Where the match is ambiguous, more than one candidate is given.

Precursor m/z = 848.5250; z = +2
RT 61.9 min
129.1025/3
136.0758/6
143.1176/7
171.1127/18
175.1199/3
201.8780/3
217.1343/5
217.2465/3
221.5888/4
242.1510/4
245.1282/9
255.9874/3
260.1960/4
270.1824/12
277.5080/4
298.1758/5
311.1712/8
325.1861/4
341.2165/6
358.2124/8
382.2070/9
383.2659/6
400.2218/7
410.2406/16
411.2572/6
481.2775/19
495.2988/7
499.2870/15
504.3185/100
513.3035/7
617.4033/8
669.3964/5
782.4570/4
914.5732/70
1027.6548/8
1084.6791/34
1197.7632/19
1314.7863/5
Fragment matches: y1-18 = 129.1025; a2 = 143.1176; b2 = 171.1127; int. PF-28 = 217.1343; int. ALG = 242.1510; int. PF = 245.1282; y2 = 260.1960; b3 = 270.1824; int. IPS = 298.1758; b4 = 341.2165; int. LPF = 358.2124; b5-18 = 410.2406; b6-18 = 481.2775; b6 = 499.2870; y4 = 504.3185; y5 = 617.4033; b8 = 669.3964; y8 = 914.5732; y9 = 1027.6548; y10 = 1084.6791; y11 = 1197.7632
Ranked matches: {"AVVASALGIPSLLPFLK": "99%"}
Chemical formula: C82H138N18O20 | Theoretical neutral mass: 1695.0335 Da | Explained intensity: 81% | Cleavages seen: 10 of 16 | Species: Homo sapiens | Precursor neutral mass: 1695.035 Da

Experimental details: The specimen is from Homo sapiens. Method used for fragmentation: HCD.